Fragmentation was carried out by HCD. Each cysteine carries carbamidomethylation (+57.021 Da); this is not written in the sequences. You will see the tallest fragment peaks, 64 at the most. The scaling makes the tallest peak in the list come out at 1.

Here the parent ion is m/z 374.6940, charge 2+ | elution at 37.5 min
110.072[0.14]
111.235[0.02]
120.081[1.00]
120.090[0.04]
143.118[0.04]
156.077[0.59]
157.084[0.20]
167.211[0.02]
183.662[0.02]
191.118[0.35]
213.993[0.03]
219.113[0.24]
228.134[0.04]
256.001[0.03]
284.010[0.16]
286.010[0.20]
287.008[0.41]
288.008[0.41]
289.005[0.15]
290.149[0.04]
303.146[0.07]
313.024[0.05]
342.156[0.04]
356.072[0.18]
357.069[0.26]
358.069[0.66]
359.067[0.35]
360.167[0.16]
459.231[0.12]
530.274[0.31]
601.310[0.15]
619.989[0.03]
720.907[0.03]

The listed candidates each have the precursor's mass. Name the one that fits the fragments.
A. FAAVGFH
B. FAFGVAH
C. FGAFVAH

A

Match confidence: 0.99
Explained peaks: 110.072: Imm-H | 120.081: Imm-F | 156.077: y1 | 191.118: a2 | 219.113: b2 | 228.134: int(AVG) | 290.149: b3 | 303.146: y2 | 342.156: y3-H2O | 360.167: y3 | 459.231: y4 | 530.274: y5 | 601.310: y6